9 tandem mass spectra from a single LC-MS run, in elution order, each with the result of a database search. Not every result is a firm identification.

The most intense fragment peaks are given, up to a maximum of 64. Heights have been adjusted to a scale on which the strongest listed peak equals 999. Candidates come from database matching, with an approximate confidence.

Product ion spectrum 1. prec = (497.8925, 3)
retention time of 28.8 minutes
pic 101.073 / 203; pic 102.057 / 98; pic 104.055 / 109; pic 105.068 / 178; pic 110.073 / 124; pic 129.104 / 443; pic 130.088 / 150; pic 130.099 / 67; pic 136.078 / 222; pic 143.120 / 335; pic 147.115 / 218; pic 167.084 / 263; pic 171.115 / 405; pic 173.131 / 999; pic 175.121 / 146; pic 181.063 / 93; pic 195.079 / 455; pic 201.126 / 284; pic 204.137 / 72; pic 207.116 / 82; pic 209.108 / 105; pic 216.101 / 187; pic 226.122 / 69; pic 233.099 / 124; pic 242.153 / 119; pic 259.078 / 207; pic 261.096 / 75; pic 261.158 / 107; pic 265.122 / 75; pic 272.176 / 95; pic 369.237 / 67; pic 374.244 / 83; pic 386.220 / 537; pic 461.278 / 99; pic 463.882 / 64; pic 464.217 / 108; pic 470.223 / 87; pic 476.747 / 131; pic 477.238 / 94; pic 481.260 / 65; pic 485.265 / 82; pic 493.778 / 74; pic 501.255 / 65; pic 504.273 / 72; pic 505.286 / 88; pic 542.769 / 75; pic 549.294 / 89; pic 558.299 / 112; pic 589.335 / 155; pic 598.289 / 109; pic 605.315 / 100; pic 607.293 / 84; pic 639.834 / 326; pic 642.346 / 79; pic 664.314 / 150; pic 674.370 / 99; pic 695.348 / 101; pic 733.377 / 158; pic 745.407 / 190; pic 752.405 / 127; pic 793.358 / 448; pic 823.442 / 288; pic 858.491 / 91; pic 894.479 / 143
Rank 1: EM[+15.9949]EDQAQHMLNK isolated at M+2 (fairly confident)
Calculated monoisotopic mass: 1488.6337 Da | Share of listed intensity explained: 21% | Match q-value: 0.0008 | Organism: Carnobacterium divergens | Measured neutral mass: 1490.656 Da (M+2 peak)
Fragment matches:
- 129.104: y1-H2O
- 147.115: y1
- 259.078: b2-H2O
- 101.073: imm. Q
- 130.088: y1-NH3
- 476.747: y8-NH3²⁺
- 110.073: imm. H
- 598.289: y10-H2O²⁺
- 104.055: imm. M
- 261.158: y2
- 102.057: a1
- 505.286: y4
- 607.293: y10²⁺
- 374.244: y3
- 642.346: y5
- 542.769: y9²⁺

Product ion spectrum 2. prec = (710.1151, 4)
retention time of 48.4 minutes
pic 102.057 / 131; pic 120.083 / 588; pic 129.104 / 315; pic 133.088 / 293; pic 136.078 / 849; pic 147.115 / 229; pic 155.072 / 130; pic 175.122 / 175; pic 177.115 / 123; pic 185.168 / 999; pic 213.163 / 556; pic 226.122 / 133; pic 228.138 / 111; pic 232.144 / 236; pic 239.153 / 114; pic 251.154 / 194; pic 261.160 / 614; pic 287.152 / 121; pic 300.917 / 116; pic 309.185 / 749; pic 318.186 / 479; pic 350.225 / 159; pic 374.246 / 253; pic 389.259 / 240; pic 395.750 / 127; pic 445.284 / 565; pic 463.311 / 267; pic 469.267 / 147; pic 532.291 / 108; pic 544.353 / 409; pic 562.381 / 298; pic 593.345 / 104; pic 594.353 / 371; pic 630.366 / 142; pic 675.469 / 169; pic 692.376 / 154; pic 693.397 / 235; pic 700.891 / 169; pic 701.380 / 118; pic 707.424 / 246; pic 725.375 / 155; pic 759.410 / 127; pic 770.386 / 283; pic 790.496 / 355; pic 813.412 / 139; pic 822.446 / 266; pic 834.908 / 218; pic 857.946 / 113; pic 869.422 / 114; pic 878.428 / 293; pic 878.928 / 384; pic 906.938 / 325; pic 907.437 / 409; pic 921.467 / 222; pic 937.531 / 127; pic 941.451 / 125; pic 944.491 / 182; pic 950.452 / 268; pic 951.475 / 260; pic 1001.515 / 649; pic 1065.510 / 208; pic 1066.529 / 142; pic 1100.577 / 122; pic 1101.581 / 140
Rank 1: VILHVIDM[+15.9949]SGSEGRDPYEDYVAINK isolated at M+1 (confident)
Calculated monoisotopic mass: 2835.3749 Da | Share of listed intensity explained: 60% | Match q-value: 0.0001 | Organism: Carnobacterium divergens | Measured neutral mass: 2836.431 Da (M+1 peak)
Fragment matches:
- 185.168: a2
- 136.078: imm. Y
- 261.160: y2
- 445.284: y4
- 213.163: b2
- 544.353: y5
- 907.437: y16²⁺ isotope
- 878.928: y15²⁺ isotope
- 790.496: b7
- 906.938: y16²⁺
- 129.104: y1-H2O
- 562.381: b5
- 878.428: y15²⁺
- 770.386: y13²⁺
- 950.452: y17²⁺
- 463.311: b4
- 822.446: y7
- 374.246: y3
- 707.424: y6
- 147.115: y1
- 834.908: y14²⁺
- 1065.510: b19²⁺
- 251.154: int LH
- 675.469: b6
- 350.225: int LHV
- 469.267: b8²⁺
- 813.412: b15²⁺
- 102.057: imm. E
- 395.750: b7²⁺
- 937.531: b8
- 941.451: y17-H2O²⁺
- 869.422: y15-H2O²⁺
- 228.138: int IN
- 532.291: b10-H2O²⁺

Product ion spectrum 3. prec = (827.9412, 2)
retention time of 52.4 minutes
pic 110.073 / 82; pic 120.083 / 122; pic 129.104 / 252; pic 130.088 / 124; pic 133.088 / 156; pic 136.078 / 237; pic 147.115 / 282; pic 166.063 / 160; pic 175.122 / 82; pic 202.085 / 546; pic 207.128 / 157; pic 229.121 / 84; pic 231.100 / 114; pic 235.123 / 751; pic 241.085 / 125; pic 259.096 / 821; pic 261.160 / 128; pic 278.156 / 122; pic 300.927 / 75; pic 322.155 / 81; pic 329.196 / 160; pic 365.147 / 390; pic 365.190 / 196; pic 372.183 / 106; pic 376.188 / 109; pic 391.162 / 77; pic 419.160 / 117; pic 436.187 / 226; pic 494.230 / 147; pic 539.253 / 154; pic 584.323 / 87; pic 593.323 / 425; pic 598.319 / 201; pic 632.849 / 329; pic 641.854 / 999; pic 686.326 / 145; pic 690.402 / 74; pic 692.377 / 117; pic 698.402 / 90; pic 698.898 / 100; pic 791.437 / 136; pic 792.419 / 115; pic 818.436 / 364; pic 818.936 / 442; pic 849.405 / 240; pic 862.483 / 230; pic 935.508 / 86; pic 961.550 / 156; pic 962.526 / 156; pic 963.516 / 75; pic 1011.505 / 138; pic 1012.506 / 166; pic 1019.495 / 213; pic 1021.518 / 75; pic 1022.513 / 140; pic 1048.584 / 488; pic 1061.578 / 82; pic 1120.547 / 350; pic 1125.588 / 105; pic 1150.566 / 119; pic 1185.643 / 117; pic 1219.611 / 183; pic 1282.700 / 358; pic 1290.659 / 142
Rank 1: EEIPHSVAVVVESMK isolated at M+1 (confident)
Calculated monoisotopic mass: 1652.8444 Da | Share of listed intensity explained: 59% | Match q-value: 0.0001 | Organism: Carnobacterium divergens | Measured neutral mass: 1653.868 Da (M+1 peak)
Fragment matches:
- 641.854: y12²⁺
- 259.096: b2
- 235.123: int PH
- 1048.584: y10
- 818.936: precursor-H2O²⁺ isotope
- 593.323: y11²⁺
- 818.436: precursor-H2O²⁺
- 1282.700: y12
- 632.849: y12-H2O²⁺
- 147.115: y1
- 129.104: y1-H2O
- 862.483: y8
- 365.190: y3
- 207.128: int PH-CO
- 961.550: y9
- 494.230: y4
- 791.437: y7
- 241.085: b2-H2O
- 130.088: y1-NH3
- 278.156: y2
- 692.377: y6
- 1185.643: y11
- 231.100: a2
- 372.183: b3
- 698.898: y13²⁺ isotope
- 698.402: y13²⁺
- 584.323: y11-H2O²⁺
- 229.121: int VE
- 110.073: imm. H
- 1061.578: b10
- 322.155: int PHS

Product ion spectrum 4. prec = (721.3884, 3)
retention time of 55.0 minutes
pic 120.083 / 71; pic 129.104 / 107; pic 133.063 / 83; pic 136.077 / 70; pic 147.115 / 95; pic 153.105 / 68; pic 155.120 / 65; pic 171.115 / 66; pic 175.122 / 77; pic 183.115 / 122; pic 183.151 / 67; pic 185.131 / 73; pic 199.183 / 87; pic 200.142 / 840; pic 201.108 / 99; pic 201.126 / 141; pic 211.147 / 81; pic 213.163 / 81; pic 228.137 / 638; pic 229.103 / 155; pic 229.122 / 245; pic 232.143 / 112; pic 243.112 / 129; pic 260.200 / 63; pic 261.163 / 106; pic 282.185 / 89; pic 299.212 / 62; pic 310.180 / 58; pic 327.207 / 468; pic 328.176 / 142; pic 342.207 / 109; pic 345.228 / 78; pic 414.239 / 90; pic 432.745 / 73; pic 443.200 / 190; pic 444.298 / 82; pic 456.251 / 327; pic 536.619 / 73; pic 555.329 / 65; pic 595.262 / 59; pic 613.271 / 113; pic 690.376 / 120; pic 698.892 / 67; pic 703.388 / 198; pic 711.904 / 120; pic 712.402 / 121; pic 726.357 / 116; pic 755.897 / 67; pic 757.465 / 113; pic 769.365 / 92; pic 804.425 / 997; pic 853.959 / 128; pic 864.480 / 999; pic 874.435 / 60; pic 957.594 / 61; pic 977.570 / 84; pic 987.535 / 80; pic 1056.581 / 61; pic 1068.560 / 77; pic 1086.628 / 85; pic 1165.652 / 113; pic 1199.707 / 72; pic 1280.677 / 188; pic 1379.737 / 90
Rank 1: NLVEVPMVDSTIPH[+57.0215]EVIGR (leaning); else NLVEVPMVDSTIPHE[+57.0215]VIGR (doubtful)
Same sequence; the site is what is uncertain.
Measured neutral mass: 2161.143 Da
Fragment matches under the best match:
- 864.480: y7
- 804.425: y14²⁺
- 200.142: a2
- 228.137: b2
- 327.207: b3
- 456.251: b4
- 229.122: int VE
- 443.200: int PMVD
- 1280.677: y11
- 229.103: int PM
- 201.126: int VE-CO
- 853.959: y15²⁺
- 690.376: y12²⁺
- 1165.652: y10
- 232.143: y2
- 342.207: int LVE
- 201.108: int PM-CO
- 1379.737: y12
- 977.570: y8
- 444.298: y4
- 213.163: int LV
- 211.147: int IP
- 345.228: y3
- 175.122: y1
- 432.745: y7²⁺
- 755.897: y13²⁺
- 183.151: int IP-CO
- 171.115: int IG
- 555.329: y5-H2O
- 299.212: a3
- 310.180: b3-NH3

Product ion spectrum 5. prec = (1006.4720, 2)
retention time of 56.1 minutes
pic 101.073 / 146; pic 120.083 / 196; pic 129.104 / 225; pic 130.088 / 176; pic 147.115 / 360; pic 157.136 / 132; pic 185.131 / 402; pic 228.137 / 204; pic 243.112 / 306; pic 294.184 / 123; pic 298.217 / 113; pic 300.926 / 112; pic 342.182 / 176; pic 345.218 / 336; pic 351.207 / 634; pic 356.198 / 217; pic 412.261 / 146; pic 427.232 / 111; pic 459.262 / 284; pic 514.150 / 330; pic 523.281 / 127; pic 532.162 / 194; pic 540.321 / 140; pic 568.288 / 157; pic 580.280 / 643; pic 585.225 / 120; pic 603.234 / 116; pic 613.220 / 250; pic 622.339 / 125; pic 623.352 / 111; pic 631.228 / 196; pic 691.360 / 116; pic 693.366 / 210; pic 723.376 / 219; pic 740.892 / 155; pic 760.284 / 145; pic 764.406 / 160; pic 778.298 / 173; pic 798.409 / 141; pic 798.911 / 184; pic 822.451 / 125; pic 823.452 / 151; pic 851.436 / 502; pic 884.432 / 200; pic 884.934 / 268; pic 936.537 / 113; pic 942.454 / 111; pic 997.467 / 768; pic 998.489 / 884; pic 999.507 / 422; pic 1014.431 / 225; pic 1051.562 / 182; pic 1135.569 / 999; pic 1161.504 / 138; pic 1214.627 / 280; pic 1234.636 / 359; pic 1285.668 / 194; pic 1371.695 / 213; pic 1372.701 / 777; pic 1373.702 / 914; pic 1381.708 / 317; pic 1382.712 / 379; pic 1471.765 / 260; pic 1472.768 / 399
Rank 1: EN[+0.9840]GDDVFVHFSAIGGDGFK (fairly confident)
Calculated monoisotopic mass: 2010.8959 Da | Share of listed intensity explained: 56% | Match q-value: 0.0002 | Measured neutral mass: 2010.929 Da
Fragment matches:
- 1135.569: y11
- 997.467: precursor-H2O²⁺
- 580.280: y6
- 351.207: y3
- 851.436: y9
- 185.131: int AI
- 1382.712: y13 isotope
- 147.115: y1
- 1234.636: y12
- 514.150: b5-H2O
- 1381.708: y13
- 884.934: y17²⁺ isotope
- 613.220: b6-H2O
- 1014.431: b9
- 129.104: y1-H2O
- 693.366: y7
- 228.137: int IGG
- 884.432: y17²⁺
- 120.083: imm. F
- 631.228: b6
- 532.162: b5
- 798.911: y15²⁺ isotope
- 130.088: y1-NH3
- 778.298: b7
- 764.406: y8
- 568.288: y11²⁺
- 740.892: y14²⁺
- 760.284: b7-H2O
- 798.409: y15²⁺
- 1161.504: b10
- 157.136: int AI-CO
- 294.184: y2
- 691.360: y13²⁺
- 603.234: a6

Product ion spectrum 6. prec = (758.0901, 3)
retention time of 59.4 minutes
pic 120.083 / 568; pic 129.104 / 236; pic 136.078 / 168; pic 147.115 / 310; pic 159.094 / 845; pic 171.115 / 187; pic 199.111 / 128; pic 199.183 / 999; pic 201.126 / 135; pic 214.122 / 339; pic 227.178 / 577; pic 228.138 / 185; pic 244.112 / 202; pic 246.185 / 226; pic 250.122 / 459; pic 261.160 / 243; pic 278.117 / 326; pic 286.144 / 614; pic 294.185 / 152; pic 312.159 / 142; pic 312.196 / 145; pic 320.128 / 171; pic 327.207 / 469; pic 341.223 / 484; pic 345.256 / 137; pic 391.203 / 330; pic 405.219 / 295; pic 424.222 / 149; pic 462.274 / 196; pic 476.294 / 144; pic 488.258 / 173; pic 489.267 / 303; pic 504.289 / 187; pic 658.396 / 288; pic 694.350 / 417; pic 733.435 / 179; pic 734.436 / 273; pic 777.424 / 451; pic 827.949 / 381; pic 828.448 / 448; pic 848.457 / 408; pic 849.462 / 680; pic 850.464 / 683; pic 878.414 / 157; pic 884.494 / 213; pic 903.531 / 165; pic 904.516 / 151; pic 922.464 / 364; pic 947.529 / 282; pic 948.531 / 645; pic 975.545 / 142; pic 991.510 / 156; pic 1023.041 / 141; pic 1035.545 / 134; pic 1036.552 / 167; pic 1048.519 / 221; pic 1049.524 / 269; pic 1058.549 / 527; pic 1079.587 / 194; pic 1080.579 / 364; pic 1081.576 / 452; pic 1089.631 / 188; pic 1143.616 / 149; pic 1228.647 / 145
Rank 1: LLNYITPDVVHVM[+15.9949]MNGIVVK isolated at M+1 (tentative); else LLNYITPDVVHVMM[+15.9949]NGIVVK isolated at M+1 (tentative)
Same sequence; the site is what is uncertain.
Organism: Carnobacterium divergens | Measured neutral mass: 2271.248 Da (M+1 peak)
Fragment matches under the best match:
- 199.183: a2
- 227.178: b2
- 341.223: b3
- 777.424: y14²⁺
- 828.448: y15²⁺ isotope
- 827.949: y15²⁺
- 391.203: int LNY
- 147.115: y1
- 129.104: y1-H2O
- 246.185: y2
- 884.494: y16²⁺
- 1079.587: y19²⁺
- 504.289: b4
- 136.078: imm. Y
- 294.185: int ITP-H2O
- 1143.616: y10
- 312.196: int ITP
- 476.294: a4
- 312.159: int PDV
- 1023.041: y18²⁺
- 345.256: y3

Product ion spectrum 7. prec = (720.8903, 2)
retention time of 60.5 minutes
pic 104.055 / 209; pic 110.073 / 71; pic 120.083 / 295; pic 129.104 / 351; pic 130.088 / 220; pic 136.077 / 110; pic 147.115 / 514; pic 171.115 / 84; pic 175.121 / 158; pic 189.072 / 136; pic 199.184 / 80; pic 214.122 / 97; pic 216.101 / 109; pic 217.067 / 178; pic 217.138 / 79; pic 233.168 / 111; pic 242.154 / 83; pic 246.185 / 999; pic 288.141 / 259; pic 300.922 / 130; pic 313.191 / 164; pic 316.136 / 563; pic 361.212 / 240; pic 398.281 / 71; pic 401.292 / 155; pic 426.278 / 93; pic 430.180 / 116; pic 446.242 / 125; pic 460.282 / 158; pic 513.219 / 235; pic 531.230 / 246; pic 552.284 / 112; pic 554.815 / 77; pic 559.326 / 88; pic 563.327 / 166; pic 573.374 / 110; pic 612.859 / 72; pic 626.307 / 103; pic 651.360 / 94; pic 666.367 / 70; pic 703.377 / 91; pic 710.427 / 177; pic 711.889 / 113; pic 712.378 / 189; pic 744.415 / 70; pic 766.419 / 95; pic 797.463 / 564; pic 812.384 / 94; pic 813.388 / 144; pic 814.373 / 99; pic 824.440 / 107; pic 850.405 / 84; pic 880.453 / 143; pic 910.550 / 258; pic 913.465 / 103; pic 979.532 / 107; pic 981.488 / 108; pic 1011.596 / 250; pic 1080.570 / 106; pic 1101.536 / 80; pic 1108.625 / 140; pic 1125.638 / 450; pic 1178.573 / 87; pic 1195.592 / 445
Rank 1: [+27.9949]-GMVNTISHLVDVK (fairly confident)
Calculated monoisotopic mass: 1439.7443 Da | Share of listed intensity explained: 72% | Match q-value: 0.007 | Organism: Carnobacterium divergens | Measured neutral mass: 1439.766 Da
Fragment matches:
- 246.185: y2
- 797.463: y7
- 316.136: b3
- 147.115: y1
- 1125.638: y10
- 1195.592: b11
- 129.104: y1-H2O
- 288.141: a3
- 910.550: y8
- 1011.596: y9
- 531.230: b5
- 361.212: y3
- 513.219: b5-H2O
- 130.088: y1-NH3
- 104.055: imm. M
- 712.378: precursor-NH3²⁺
- 217.067: b2
- 710.427: y6
- 563.327: y10²⁺
- 460.282: y4
- 1108.625: y10-NH3
- 189.072: a2
- 430.180: b4
- 711.889: precursor-H2O²⁺
- 573.374: y5
- 216.101: int NT
- 981.488: b9
- 1080.570: b10
- 626.307: b6-H2O
- 214.122: int VN
- 1178.573: b11-NH3
- 850.405: b8-H2O
- 554.815: y10-NH3²⁺
- 612.859: y11²⁺
- 110.073: imm. H

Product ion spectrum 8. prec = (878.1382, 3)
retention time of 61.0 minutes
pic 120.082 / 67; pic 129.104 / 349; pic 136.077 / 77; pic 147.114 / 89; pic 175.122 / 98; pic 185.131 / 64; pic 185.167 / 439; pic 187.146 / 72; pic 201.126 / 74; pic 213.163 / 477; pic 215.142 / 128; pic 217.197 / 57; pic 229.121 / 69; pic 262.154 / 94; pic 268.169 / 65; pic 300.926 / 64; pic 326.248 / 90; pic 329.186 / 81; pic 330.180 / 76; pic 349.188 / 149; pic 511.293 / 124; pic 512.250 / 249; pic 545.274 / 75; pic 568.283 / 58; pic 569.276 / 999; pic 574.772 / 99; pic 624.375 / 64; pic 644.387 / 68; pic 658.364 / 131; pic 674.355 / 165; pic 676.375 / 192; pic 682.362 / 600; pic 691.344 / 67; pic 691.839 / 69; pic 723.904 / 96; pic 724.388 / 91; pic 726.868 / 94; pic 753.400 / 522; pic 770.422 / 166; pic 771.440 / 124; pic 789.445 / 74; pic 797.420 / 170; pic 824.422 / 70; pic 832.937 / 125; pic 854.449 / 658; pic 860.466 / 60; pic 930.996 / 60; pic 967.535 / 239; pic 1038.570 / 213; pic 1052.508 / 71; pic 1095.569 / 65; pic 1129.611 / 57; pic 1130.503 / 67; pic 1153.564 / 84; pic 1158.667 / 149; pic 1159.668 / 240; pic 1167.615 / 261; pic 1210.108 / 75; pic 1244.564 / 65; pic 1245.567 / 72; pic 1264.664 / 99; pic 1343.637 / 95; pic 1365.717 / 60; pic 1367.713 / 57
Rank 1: LVLTTNN[+0.9840]GHIAETVEALTALGYSSR isolated at M+1 (leaning); else LVLTTN[+0.9840]NGHIAETVEALTALGYSSR isolated at M+1 (doubtful)
Organism: Carnobacterium divergens | Measured neutral mass: 2631.393 Da (M+1 peak)
Fragment matches under the best match:
- 569.276: y5
- 854.449: y8
- 682.362: y6
- 753.400: y7
- 213.163: b2
- 185.167: a2
- 1167.615: y11
- 512.250: y4
- 967.535: y9
- 1038.570: y10
- 797.420: b15²⁺
- 674.355: b13-H2O²⁺
- 349.188: y3
- 215.142: int LT
- 832.937: b16²⁺
- 1264.664: b12
- 175.122: y1
- 262.154: y2
- 724.388: b14-NH3²⁺
- 326.248: b3
- 136.077: imm. Y
- 1210.108: y23²⁺
- 201.126: int TV
- 187.146: int LT-CO
- 824.422: b16-NH3²⁺
- 229.121: int VE
- 185.131: int IA
- 624.375: b6-H2O
- 1365.717: b13
- 930.996: b18-H2O²⁺

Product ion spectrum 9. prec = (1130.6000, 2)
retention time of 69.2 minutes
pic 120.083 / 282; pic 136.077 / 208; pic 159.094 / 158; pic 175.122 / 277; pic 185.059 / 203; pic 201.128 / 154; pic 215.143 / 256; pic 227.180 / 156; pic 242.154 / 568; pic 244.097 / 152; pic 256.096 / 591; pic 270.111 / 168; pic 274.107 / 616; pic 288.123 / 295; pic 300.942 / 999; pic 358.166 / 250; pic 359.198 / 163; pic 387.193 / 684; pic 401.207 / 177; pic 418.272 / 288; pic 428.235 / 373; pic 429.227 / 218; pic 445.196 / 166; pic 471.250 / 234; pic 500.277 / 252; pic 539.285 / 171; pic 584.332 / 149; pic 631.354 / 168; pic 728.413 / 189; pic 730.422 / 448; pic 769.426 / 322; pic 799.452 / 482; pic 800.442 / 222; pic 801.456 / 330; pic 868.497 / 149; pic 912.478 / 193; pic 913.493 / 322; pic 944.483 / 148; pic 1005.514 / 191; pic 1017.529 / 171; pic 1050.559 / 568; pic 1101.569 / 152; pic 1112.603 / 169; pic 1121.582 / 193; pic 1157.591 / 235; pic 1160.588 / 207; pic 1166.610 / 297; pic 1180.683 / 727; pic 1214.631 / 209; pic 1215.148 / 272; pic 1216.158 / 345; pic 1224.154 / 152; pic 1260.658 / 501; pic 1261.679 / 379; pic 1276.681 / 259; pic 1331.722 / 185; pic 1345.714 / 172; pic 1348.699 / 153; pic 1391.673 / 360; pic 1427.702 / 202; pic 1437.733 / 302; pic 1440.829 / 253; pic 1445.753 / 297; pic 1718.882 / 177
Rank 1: LQWIEVVMDQTDAPELLMK isolated at M+1 (leaning)
Measured neutral mass: 2259.185 Da (M+1 peak)
Fragment matches:
- 242.154: b2
- 730.422: y6
- 428.235: b3
- 1391.673: y12
- 801.456: y7
- 769.426: b6
- 1121.582: precursor-NH3²⁺
- 1017.529: y9
- 159.094: imm. W
- 868.497: b7

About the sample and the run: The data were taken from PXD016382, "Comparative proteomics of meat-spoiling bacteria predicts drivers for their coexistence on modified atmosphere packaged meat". The sample: material: bacterial cells; medium: meat simulation medium; time: exponential growth phase. Proteins were cut into peptides with trypsin. Fragmentation by HCD; spectra measured on Q Exactive HF-X.